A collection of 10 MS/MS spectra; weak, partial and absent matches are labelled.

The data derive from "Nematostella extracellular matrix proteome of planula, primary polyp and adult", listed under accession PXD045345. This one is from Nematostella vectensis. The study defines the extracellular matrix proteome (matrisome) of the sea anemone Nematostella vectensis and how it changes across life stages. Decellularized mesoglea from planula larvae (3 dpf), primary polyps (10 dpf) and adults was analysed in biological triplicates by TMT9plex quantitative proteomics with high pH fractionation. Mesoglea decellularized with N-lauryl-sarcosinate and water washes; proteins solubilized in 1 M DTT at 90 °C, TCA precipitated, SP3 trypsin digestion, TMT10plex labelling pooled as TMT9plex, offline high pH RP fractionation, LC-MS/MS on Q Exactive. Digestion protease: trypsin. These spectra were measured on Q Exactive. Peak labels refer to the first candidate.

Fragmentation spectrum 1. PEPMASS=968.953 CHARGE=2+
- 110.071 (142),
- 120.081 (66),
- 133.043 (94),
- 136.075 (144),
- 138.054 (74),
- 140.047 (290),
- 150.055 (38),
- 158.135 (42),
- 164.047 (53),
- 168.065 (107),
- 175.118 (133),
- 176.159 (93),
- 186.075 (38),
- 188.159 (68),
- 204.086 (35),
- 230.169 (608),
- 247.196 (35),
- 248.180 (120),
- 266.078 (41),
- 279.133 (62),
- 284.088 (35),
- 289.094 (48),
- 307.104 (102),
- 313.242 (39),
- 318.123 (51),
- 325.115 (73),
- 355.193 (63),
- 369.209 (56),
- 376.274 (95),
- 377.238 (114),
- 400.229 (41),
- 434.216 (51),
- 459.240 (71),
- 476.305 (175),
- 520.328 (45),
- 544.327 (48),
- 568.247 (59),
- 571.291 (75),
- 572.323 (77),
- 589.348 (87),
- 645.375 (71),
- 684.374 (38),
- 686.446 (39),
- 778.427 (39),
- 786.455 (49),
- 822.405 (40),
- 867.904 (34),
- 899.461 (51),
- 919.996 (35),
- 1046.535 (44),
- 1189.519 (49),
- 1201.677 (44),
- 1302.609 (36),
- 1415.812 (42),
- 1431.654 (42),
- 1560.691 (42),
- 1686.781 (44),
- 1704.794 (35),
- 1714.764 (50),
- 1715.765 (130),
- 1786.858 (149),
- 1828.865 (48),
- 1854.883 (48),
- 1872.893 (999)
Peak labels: {"F immonium": 120.081, "C(cam) immonium": 133.043, "Y immonium": 136.075, "y1+": 175.118, "whole tag": 230.169, "y2-NH3+": 318.123, "y3+": 434.216, "b3-CH4SO+": 571.291, "b4-CH4SO+": 684.374, "b6-CH4SO+": 899.461, "b7-CH4SO+": 1046.535, "y9+": 1189.519, "y10+": 1302.609, "y11+": 1431.654, "y12+": 1560.691}
Candidate peptides:
1. (+229.16)-M(+15.99)EELTNFYTEVC(+57.02)R	0.90

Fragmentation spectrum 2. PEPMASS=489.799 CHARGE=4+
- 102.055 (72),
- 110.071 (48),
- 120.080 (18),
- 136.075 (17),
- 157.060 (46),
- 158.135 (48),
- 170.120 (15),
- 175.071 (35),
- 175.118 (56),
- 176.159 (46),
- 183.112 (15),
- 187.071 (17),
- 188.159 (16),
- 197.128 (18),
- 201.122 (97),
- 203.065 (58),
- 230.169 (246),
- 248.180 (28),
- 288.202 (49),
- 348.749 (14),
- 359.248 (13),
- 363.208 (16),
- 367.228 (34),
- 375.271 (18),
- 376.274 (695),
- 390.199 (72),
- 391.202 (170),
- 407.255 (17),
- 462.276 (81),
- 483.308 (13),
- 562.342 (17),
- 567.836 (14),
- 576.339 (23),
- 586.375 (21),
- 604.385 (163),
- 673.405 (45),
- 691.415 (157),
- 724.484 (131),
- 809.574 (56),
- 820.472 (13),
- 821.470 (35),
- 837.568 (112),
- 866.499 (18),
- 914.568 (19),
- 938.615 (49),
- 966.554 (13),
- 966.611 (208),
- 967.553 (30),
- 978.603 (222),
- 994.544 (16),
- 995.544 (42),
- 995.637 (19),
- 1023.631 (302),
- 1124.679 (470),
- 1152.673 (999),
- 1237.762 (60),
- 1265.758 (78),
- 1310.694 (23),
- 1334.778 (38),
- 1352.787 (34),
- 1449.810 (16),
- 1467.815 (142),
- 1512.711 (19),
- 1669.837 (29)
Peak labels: {"E immonium": 102.055, "H immonium": 110.071, "internal SD-CO": 175.071, "internal IS-H2O": 183.112, "internal EG": 187.071, "internal IS": 201.122, "internal SD": 203.065, "whole tag": 230.169, "y1-NH3+": 359.248, "b1+": 367.228, "y1+": 376.274, "b6-H2O++": 567.836, "y3-H2O+": 586.375, "y3+": 604.385, "y4-H2O+": 673.405, "y4+": 691.415, "b2+": 724.484, "a3+": 809.574, "b3+": 837.568, "a4+": 938.615, "b4+": 966.611, "a5+": 995.637, "b5+": 1023.631, "a6+": 1124.679, "b6+": 1152.673, "a7+": 1237.762, "b7+": 1265.758, "b8-H2O+": 1334.778, "b8+": 1352.787, "b9-H2O+": 1449.810, "b9+": 1467.815}
Candidate peptides:
1. (+229.16)-HK(+229.16)LEGEISDLK(+229.16)	0.99

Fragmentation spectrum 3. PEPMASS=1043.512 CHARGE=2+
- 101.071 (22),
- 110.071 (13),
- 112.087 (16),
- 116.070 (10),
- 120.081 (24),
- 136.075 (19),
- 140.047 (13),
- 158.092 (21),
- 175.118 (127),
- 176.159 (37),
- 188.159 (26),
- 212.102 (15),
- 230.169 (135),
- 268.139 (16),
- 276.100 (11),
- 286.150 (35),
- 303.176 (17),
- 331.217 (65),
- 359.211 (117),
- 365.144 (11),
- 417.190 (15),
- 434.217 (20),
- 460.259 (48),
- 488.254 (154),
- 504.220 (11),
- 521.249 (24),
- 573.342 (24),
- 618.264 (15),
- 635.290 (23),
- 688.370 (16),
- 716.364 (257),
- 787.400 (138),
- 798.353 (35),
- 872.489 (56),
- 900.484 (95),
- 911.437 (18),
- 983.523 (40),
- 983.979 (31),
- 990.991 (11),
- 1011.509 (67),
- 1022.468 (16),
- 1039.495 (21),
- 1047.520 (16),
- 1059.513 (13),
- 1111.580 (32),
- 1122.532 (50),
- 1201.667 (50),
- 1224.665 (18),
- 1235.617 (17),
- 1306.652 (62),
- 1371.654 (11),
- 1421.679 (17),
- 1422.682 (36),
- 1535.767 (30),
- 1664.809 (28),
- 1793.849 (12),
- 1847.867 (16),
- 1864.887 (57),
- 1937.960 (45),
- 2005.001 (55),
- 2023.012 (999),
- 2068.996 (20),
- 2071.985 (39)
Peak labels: {"Q immonium": 101.071, "R-NH3 immonium": 112.087, "Y immonium": 136.075, "y1-NH3+": 158.092, "y1+": 175.118, "whole tag": 230.169, "y2-NH3+": 286.150, "y2+": 303.176, "a1+": 331.217, "b1+": 359.211, "internal YNS": 365.144, "y3-NH3+": 417.190, "y3+": 434.217, "a2+": 460.259, "b2+": 488.254, "y4-NH3+": 504.220, "y4+": 521.249, "a3+": 573.342, "y5-NH3+": 618.264, "y5+": 635.290, "a4+": 688.370, "b4+": 716.364, "b5+": 787.400, "y6+": 798.353, "a6+": 872.489, "b6+": 900.484, "y7+": 911.437, "b7-CH4SO+": 983.523, "prec-CH4SO++": 1011.509, "y8-NH3+": 1022.468, "y8+": 1039.495, "b7+": 1047.520, "b8-CH4SO+": 1111.580, "y9-CH4SO+": 1122.532, "b9-CH4SO+": 1224.665, "y10-CH4SO+": 1235.617, "y11-CH4SO+": 1306.652, "y12-CH4SO+": 1421.679}
Candidate peptides:
1. (+229.16)-EELDAIM(+15.99)QIYNSMQR	0.99

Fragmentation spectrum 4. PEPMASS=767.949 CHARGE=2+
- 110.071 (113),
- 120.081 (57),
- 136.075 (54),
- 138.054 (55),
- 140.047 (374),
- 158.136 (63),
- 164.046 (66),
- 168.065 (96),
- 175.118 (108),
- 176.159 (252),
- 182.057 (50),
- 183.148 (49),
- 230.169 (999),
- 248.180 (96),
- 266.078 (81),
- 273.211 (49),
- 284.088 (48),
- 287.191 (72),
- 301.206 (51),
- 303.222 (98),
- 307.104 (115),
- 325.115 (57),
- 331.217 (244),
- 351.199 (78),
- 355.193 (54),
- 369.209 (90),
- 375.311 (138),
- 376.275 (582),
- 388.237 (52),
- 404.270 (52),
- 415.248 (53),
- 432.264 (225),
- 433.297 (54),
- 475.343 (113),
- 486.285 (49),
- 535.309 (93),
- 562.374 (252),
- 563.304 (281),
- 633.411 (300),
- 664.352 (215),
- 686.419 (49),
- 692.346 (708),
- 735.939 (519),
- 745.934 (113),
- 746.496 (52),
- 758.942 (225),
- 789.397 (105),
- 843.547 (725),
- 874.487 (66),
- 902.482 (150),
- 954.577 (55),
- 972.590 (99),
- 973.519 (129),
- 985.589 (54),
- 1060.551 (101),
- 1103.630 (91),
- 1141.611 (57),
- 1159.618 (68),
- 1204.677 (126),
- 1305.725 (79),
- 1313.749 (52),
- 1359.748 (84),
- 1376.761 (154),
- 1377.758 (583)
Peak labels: {"whole tag": 230.169, "a1+": 303.222, "b1+": 331.217, "internal PIAS": 369.209, "y1+": 376.275, "a2+": 404.270, "b2+": 432.264, "y2+": 475.343, "a3+": 535.309, "y3+": 562.374, "b3+": 563.304, "y4+": 633.411, "a4+": 664.352, "b4+": 692.346, "y5+": 746.496, "prec-H2O++": 758.942, "b5+": 789.397, "y6+": 843.547, "a6+": 874.487, "b6+": 902.482, "y7-H2O+": 954.577, "y7+": 972.590, "b7+": 973.519, "b8+": 1060.551, "y8+": 1103.630, "b9-H2O+": 1141.611, "b9+": 1159.618, "y9+": 1204.677}
Candidate peptides:
1. (+229.16)-TTMEPIASVK(+229.16)	0.99

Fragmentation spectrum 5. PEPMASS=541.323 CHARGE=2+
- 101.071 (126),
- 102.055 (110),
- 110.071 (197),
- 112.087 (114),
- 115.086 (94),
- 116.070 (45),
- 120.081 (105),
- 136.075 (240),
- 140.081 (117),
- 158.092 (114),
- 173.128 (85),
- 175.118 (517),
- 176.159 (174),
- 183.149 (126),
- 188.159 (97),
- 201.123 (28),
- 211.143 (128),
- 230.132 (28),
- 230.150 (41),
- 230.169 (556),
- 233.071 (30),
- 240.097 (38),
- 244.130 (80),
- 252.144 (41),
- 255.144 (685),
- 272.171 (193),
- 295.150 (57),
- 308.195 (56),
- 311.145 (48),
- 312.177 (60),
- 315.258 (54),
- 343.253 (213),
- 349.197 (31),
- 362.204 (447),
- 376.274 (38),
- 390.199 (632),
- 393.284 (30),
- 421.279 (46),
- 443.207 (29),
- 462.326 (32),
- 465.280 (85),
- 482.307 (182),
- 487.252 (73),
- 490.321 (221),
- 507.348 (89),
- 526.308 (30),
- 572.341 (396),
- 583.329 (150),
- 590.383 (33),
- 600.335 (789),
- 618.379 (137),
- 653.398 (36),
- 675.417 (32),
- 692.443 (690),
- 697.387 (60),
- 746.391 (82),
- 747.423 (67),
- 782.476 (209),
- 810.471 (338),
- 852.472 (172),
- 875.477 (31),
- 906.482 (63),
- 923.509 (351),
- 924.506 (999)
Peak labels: {"R-NH3 immonium": 112.087, "y1-NH3+": 158.092, "y1+": 175.118, "whole tag": 230.169, "y2-NH3+": 255.144, "y2+": 272.171, "internal PLP": 308.195, "a1+": 315.258, "b1+": 343.253, "y4-NH3+": 465.280, "y4+": 482.307, "a3+": 572.341, "b3+": 600.335, "b4+": 697.387, "a5+": 782.476, "b5+": 810.471}
Candidate peptides:
1. (+229.16)-IPC(+57.02)PLPR	0.55

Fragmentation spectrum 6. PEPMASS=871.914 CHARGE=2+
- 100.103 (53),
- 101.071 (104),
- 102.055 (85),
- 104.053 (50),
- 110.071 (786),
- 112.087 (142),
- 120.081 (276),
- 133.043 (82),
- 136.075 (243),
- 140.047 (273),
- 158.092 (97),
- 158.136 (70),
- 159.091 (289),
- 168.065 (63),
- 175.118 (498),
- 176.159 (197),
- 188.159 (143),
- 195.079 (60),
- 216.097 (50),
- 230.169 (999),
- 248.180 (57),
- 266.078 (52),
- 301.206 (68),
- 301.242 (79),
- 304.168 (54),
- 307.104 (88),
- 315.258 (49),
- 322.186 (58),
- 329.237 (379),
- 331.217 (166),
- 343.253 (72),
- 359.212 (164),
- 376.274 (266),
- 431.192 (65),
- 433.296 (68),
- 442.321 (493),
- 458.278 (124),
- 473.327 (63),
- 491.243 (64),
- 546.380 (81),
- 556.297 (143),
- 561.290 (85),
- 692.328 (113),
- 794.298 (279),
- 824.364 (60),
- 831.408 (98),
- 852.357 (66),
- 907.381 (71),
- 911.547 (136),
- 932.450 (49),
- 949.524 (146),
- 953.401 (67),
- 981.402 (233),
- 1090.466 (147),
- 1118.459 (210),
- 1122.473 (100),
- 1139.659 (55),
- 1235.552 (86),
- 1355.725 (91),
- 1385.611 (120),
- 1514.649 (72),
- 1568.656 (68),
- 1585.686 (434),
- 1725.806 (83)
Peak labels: {"Q immonium": 101.071, "E immonium": 102.055, "R-NH3 immonium": 112.087, "F immonium": 120.081, "C(cam) immonium": 133.043, "y1-NH3+": 158.092, "W immonium": 159.091, "y1+": 175.118, "whole tag": 230.169, "y2+": 322.186, "a1+": 331.217, "b1+": 359.212, "a2+": 491.243, "b4+": 794.298, "b5+": 907.381, "y7+": 949.524, "b7+": 1122.473, "b8+": 1235.552}
Candidate peptides:
1. (+229.16)-EC(+57.02)C(+57.02)DLSQLWFR	0.95

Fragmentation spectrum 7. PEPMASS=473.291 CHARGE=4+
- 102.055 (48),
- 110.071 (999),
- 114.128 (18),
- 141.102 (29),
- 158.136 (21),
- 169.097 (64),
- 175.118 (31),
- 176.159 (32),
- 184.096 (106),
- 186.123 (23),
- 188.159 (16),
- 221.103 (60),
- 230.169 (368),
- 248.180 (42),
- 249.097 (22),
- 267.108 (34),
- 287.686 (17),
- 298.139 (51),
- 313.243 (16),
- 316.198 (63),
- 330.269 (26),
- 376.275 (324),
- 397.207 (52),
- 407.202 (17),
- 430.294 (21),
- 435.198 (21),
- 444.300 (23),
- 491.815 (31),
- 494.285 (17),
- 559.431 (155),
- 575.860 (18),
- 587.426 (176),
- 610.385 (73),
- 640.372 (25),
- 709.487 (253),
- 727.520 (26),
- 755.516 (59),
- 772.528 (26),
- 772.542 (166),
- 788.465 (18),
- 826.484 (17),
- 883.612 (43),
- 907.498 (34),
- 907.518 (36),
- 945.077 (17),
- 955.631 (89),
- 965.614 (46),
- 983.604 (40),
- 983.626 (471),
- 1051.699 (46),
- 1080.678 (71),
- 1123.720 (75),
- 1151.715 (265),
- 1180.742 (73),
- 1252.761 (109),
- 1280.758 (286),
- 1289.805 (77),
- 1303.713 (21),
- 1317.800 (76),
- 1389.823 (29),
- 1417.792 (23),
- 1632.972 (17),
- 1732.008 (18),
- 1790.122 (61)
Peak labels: {"E immonium": 102.055, "H immonium": 110.071, "internal PA-CO": 141.102, "internal PA": 169.097, "whole tag": 230.169, "internal EH-H2O": 249.097, "internal EH": 267.108, "internal PAE": 298.139, "y1+": 376.275, "internal PAEH": 435.198, "y3+": 610.385, "y6+": 907.518, "a4+": 955.631, "b4-H2O+": 965.614, "b4+": 983.626, "b5+": 1080.678, "a6+": 1123.720, "b6+": 1151.715, "a7+": 1252.761, "b7+": 1280.758}
Candidate peptides:
1. (+42.01)-K(+229.16)PEK(+229.16)PAEHPK(+229.16)	0.30

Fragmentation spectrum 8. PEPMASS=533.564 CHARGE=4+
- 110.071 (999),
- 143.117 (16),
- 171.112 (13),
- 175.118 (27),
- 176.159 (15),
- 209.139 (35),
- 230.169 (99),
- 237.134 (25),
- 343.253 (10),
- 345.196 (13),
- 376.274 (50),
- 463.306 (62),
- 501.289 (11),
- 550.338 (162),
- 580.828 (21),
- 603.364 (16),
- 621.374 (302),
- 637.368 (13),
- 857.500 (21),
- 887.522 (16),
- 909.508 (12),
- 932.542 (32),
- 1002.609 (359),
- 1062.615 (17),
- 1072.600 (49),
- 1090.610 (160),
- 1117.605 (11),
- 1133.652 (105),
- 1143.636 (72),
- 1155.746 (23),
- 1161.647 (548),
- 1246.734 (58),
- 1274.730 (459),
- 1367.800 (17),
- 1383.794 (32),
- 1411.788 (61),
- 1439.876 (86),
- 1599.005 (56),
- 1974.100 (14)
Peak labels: {"H immonium": 110.071, "internal VA-CO": 143.117, "internal VA": 171.112, "internal HV-CO": 209.139, "whole tag": 230.169, "internal HV": 237.134, "b1+": 345.196, "y1+": 376.274, "y2+": 463.306, "y3+": 550.338, "y4-H2O+": 603.364, "y4+": 621.374, "y6+": 857.500, "b4+": 932.542, "a6+": 1062.615, "b6-H2O+": 1072.600, "b6+": 1090.610, "a7+": 1133.652, "b7-H2O+": 1143.636, "b7+": 1161.647, "a8+": 1246.734, "b8+": 1274.730, "a9+": 1383.794, "b9+": 1411.788}
Candidate peptides:
1. (+229.16)-DK(+229.16)TEASALHVASSK(+229.16)	0.99

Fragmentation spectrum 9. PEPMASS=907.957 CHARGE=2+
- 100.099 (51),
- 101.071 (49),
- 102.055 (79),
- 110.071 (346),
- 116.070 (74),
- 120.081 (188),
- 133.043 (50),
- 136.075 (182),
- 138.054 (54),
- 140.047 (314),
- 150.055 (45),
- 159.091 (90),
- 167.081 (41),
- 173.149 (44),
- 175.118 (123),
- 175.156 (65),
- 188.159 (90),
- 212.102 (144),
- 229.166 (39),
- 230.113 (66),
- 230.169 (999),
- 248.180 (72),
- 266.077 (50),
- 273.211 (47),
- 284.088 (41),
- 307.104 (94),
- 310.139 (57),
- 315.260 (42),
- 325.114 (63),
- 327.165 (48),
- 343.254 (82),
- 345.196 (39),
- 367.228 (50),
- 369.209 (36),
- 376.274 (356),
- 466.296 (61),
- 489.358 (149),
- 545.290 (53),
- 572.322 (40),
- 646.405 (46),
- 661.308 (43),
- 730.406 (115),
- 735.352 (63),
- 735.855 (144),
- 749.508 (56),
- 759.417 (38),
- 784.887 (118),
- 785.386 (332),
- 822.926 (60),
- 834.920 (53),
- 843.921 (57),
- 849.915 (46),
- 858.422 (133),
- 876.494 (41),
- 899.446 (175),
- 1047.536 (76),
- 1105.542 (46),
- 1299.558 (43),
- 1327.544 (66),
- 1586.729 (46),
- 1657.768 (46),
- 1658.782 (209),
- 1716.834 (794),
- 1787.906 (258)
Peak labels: no assignments
Candidate peptides: unassigned

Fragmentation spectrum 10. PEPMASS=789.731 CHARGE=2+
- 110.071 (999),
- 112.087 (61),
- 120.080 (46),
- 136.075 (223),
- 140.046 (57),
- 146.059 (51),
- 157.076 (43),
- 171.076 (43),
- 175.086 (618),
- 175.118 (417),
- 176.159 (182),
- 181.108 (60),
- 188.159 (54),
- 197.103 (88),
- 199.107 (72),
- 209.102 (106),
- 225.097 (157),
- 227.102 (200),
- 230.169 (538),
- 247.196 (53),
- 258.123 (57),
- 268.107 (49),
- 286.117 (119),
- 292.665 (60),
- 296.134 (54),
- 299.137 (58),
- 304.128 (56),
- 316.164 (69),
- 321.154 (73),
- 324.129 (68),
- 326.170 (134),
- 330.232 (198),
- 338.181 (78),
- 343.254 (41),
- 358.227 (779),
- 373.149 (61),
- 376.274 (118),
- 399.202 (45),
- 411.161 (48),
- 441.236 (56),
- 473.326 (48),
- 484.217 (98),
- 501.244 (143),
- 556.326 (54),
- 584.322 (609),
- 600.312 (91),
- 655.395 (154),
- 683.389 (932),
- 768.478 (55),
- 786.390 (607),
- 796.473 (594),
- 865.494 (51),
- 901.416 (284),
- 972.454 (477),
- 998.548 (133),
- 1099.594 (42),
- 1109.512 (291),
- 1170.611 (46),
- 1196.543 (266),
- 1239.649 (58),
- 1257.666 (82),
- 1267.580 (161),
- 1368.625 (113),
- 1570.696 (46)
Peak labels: no assignments
Candidate peptides: unassigned